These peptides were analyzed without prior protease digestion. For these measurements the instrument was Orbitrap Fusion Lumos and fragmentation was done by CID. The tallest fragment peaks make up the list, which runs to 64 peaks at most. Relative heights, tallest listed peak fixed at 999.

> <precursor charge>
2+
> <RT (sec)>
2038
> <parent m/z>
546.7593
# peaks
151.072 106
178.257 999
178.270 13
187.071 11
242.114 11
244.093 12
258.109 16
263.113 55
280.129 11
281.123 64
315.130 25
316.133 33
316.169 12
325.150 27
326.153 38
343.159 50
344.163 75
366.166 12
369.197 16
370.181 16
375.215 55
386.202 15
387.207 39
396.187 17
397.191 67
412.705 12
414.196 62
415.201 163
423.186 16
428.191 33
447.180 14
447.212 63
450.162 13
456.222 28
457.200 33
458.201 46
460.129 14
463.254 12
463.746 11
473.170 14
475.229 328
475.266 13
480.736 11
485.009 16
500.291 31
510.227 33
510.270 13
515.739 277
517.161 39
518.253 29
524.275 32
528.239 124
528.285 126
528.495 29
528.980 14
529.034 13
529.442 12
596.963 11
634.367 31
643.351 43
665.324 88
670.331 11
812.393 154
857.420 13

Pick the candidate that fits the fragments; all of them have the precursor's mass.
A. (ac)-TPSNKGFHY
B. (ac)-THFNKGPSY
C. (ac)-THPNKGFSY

B
b and y ions matched: 2 for A, 10 for B and 5 for C.

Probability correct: 0.99
Fragment annotation: 242.114 is int. GPS, 263.113 is b2-H2O, 281.123 is b2, 366.166 is y3, 412.705 is b7++, 423.186 is y4, 428.191 is b3, 447.212 is b8-H2O++, 456.222 is b8++, 475.229 is y8++, 665.324 is y6, 670.331 is b5, 812.393 is y7